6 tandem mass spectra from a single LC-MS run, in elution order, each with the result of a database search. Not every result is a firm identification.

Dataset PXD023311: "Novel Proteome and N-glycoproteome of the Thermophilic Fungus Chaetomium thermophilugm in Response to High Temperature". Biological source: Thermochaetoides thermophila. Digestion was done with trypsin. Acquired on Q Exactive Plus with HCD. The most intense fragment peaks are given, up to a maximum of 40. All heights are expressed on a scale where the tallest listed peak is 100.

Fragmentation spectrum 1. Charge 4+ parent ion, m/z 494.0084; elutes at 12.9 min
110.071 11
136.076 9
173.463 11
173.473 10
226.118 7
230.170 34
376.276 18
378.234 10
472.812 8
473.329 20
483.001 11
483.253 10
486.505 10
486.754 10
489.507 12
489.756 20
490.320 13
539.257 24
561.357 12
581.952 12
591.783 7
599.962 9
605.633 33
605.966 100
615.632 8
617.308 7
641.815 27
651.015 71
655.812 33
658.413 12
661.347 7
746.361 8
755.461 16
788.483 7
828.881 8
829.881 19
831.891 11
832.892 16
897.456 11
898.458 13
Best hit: (+229.16)-AN(+0.98)SNSSPQSNPPAGGK(+229.16) isolated at M+1
How sure: weak, 60%
Competing matches: (+229.16)-AN(+0.98)SNSSPQSN(+0.98)PPAGGK(+229.16) - very weak, 5%; (+229.16)-ANSN(+0.98)SSPQSN(+0.98)PPAGGK(+229.16) - very weak, 5%
Labelled peaks, assuming the first:
110.071 11 none
136.076 9 none
173.463 11 none
173.473 10 none
226.118 7 none
230.170 34 intact tag
376.276 18 y1
378.234 10 y6++
472.812 8 none
473.329 20 none
483.001 11 none
483.253 10 none
486.505 10 none
486.754 10 none
489.507 12 parent-NH3++++
489.756 20 parent-NH3++++ M+1
490.320 13 y3
539.257 24 none
561.357 12 y4
581.952 12 none
591.783 7 none
599.962 9 none
605.633 33 none
605.966 100 none
615.632 8 none
617.308 7 b4
641.815 27 none
651.015 71 none
655.812 33 none
658.413 12 y5
661.347 7 none
746.361 8 none
755.461 16 y6
788.483 7 none
828.881 8 none
829.881 19 none
831.891 11 none
832.892 16 none
897.456 11 none
898.458 13 none

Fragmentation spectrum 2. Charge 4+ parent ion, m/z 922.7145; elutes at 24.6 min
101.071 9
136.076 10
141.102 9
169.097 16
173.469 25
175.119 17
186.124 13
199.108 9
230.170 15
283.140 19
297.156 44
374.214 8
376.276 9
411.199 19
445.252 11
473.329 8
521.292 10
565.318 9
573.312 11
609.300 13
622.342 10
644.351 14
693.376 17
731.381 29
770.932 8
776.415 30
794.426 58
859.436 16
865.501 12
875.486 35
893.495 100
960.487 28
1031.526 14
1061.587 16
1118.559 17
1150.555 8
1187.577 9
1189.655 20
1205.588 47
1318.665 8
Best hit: (+229.16)-YQTATVPAQPTPGQQPTMQNISSATQSAQAAQR isolated at M+1
How sure: strong, 85%
Competing matches: (+229.16)-YQTATVPAQPTPGQQPTMQN(+0.98)ISSATQSAQAAQR - very weak, 5%
A deamidated peptide is hard to tell from a heavier isotope of the unmodified one.
Molecular formula: C152[13C]4H253N46[15N]O54S
Calculated mass: 3685.8321 Da
Labelled peaks, assuming the first:
101.071 9 Q immonium
136.076 10 Y immonium
141.102 9 int. PA-CO
169.097 16 int. PA
173.469 25 none
175.119 17 y1
186.124 13 none
199.108 9 int. PT
230.170 15 intact tag
283.140 19 int. PGQ
297.156 44 int. PAQ
374.214 8 y3
376.276 9 none
411.199 19 int. PGQQ
445.252 11 y4
473.329 8 none
521.292 10 b2
565.318 9 none
573.312 11 y5
609.300 13 int. PTPGQQ
622.342 10 b3
644.351 14 y6
693.376 17 b4
731.381 29 y7
770.932 8 none
776.415 30 b5-H2O
794.426 58 b5
859.436 16 y8
865.501 12 a6
875.486 35 b6-H2O
893.495 100 b6
960.487 28 y9
1031.526 14 y10
1061.587 16 b8
1118.559 17 y11
1150.555 8 y22++
1187.577 9 y12-H2O
1189.655 20 b9
1205.588 47 y12
1318.665 8 y13

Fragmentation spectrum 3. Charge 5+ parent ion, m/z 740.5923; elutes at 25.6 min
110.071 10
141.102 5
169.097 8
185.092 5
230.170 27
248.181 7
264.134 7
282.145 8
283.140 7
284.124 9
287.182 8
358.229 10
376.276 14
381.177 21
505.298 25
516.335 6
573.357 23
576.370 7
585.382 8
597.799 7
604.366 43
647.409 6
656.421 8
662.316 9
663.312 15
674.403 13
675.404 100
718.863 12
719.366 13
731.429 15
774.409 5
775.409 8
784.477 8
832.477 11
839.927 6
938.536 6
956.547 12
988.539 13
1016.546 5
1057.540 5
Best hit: (+229.16)-QFVAPPSPPADPANPPVTH(+57.02)IEIEQTGTGGMK(+229.16)
How sure: very weak, 15%
Competing matches: (+229.16)-QFVAPPSPPADPANPPVTHIEIE(+57.02)QTGTGGMK(+229.16) - very weak, 10%; (+229.16)-QFVAPPSPPADPANPPVTHIE(+57.02)IEQTGTGGMK(+229.16) - very weak, 10%
The peaks do not settle the modification site.
Labelled peaks, assuming the first:
110.071 10 H immonium
141.102 5 int. AP-CO
169.097 8 int. AP
185.092 5 int. PS
230.170 27 intact tag
248.181 7 none
264.134 7 int. PPS-H2O
282.145 8 int. PPS
283.140 7 int. PAN
284.124 9 int. PAD
287.182 8 none
358.229 10 b1
376.276 14 y1
381.177 21 int. PPAD
505.298 25 b2
516.335 6 none
573.357 23 none
576.370 7 a3
585.382 8 none
597.799 7 none
604.366 43 b3
647.409 6 a4
656.421 8 none
662.316 9 none
663.312 15 none
674.403 13 none
675.404 100 b4
718.863 12 none
719.366 13 none
731.429 15 none
774.409 5 none
775.409 8 none
784.477 8 none
832.477 11 none
839.927 6 none
938.536 6 b7-H2O
956.547 12 b7
988.539 13 none
1016.546 5 none
1057.540 5 none

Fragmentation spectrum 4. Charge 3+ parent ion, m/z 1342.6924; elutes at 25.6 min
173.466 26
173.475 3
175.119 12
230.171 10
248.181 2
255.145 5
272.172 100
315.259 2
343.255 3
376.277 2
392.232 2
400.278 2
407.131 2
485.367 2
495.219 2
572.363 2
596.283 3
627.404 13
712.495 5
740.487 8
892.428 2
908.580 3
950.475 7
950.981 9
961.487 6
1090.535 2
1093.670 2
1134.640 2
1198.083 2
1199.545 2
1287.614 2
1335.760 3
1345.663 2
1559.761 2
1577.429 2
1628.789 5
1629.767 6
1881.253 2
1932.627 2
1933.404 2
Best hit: (+229.16)-LGLNLPAGQNQPAQPPAN(+0.98)N(+0.98)GGQVPGGDRPAQAPGAPDPR
How sure: very weak, 25%
Competing matches: (+229.16)-LGLNLPAGQNQPAQPPANNGGQVPGGDRPAQ(+0.98)APGAPDPR isolated at M+1 - very weak, 20%; (+229.16)-LGLNLPAGQNQPAQPPAN(+0.98)NGGQVPGGDRPAQAPGAPDPR isolated at M+1 - very weak, 15%; (+229.16)-LGLNLPAGQNQPAQPPANN(+0.98)GGQVPGGDRPAQ(+0.98)APGAPDPR - very weak, 15%
Labelled peaks, assuming the first:
173.466 26 none
173.475 3 none
175.119 12 y1
230.171 10 intact tag
248.181 2 none
255.145 5 y2-NH3
272.172 100 y2
315.259 2 a1
343.255 3 b1
376.277 2 none
392.232 2 none
400.278 2 b2
407.131 2 none
485.367 2 a3
495.219 2 none
572.363 2 none
596.283 3 int. PAGQNQ
627.404 13 b4
712.495 5 a5
740.487 8 b5
892.428 2 none
908.580 3 b7
950.475 7 y20++
950.981 9 y20++ M+1
961.487 6 y10-H2O
1090.535 2 none
1093.670 2 b9
1134.640 2 none
1198.083 2 y25++
1199.545 2 none
1287.614 2 none
1335.760 3 b11
1345.663 2 none
1559.761 2 none
1577.429 2 none
1628.789 5 none
1629.767 6 none
1881.253 2 none
1932.627 2 none
1933.404 2 none

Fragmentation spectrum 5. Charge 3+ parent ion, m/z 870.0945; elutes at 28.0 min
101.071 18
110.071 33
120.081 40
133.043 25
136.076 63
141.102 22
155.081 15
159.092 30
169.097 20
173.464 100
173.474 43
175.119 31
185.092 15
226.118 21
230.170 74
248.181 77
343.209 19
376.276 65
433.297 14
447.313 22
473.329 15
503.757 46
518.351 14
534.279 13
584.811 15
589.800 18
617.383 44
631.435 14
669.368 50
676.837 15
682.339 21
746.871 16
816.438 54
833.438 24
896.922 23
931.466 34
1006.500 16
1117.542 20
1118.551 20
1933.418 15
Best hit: (+229.16)-RSETWN(+0.98)ATANQWDFPQTPAR isolated at M+2
How sure: weak, 45%
Competing matches: (+229.16)-RSETWNATAN(+0.98)QWDFPQTPAR isolated at M+2 - very weak, 20%; (+229.16)-RSETWNATANQWDFPQTPAR isolated at M+3 - very weak, 15%; (+229.16)-RSETWNATANQ(+0.98)WDFPQTPAR isolated at M+2 - very weak, 10%
A deamidated peptide is hard to tell from a heavier isotope of the unmodified one.
Labelled peaks, assuming the first:
101.071 18 Q immonium
110.071 33 none
120.081 40 F immonium
133.043 25 none
136.076 63 none
141.102 22 none
155.081 15 none
159.092 30 W immonium
169.097 20 none
173.464 100 none
173.474 43 none
175.119 31 y1
185.092 15 none
226.118 21 none
230.170 74 intact tag
248.181 77 none
343.209 19 y3
376.276 65 none
433.297 14 none
447.313 22 none
473.329 15 none
503.757 46 none
518.351 14 none
534.279 13 none
584.811 15 none
589.800 18 none
617.383 44 none
631.435 14 none
669.368 50 y6
676.837 15 none
682.339 21 none
746.871 16 none
816.438 54 y7
833.438 24 none
896.922 23 none
931.466 34 y8
1006.500 16 none
1117.542 20 y9
1118.551 20 y9 M+1
1933.418 15 none

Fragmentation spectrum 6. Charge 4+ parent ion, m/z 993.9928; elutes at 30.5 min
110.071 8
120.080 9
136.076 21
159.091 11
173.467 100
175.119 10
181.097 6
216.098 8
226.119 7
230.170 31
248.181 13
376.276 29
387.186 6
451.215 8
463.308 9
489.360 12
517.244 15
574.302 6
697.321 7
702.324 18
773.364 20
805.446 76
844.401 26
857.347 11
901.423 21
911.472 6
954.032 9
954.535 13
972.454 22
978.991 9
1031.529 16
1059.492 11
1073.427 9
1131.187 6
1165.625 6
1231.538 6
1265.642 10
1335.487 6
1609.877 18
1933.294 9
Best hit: (+229.16)-GDN(+0.98)GQAAGASGDSGSGSAANTTPTVPPLHEMTSDILK(+229.16) isolated at M+2
How sure: strong, 90%
Molecular formula: C159[13C]8H270N44[15N]2O63S
Calculated mass: 3969.9268 Da
Labelled peaks:
110.071 8 H immonium
120.080 9 none
136.076 21 none
159.091 11 none
173.467 100 none
175.119 10 none
181.097 6 none
216.098 8 int. NT
226.119 7 none
230.170 31 intact tag
248.181 13 none
376.276 29 y1
387.186 6 none
451.215 8 none
463.308 9 none
489.360 12 y2
517.244 15 b3
574.302 6 int. PPLHE
697.321 7 none
702.324 18 b5
773.364 20 b6
805.446 76 y12++
844.401 26 b7
857.347 11 none
901.423 21 b8
911.472 6 none
954.032 9 y15++
954.535 13 y15++ M+1
972.454 22 b9
978.991 9 none
1031.529 16 none
1059.492 11 b10
1073.427 9 none
1131.187 6 none
1165.625 6 y8
1231.538 6 b12
1265.642 10 none
1335.487 6 none
1609.877 18 y12
1933.294 9 none